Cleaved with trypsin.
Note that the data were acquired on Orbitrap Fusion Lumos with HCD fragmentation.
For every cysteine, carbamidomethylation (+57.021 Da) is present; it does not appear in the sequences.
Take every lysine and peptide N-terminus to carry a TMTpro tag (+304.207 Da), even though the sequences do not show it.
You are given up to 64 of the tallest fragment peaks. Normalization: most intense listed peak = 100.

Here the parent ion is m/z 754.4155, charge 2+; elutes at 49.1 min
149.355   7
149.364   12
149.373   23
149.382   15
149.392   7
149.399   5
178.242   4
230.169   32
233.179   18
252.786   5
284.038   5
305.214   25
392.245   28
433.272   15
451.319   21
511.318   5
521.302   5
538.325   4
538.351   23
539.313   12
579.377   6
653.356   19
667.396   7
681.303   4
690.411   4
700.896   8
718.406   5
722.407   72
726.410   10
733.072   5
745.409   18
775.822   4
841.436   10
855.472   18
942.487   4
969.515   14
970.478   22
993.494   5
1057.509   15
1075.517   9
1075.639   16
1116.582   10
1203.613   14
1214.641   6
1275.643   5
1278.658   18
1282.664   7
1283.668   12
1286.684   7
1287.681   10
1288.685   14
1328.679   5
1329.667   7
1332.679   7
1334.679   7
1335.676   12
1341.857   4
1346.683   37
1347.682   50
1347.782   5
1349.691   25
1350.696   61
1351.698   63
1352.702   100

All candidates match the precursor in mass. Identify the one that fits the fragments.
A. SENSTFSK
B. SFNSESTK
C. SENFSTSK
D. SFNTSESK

Answer: D, SFNTSESK.

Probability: 99%
Marked peaks:
m/z 392.245: b1
m/z 305.214: tag ion
m/z 538.351: y2
m/z 970.478: b6
m/z 451.319: y1
m/z 653.356: b3
m/z 745.409: precursor-H2O²⁺
m/z 855.472: y5
m/z 1057.509: b7
m/z 969.515: y6
m/z 539.313: b2
m/z 841.436: b5
m/z 1116.582: y7
m/z 667.396: y3
m/z 521.302: b2-H2O
m/z 511.318: a2
m/z 942.487: a6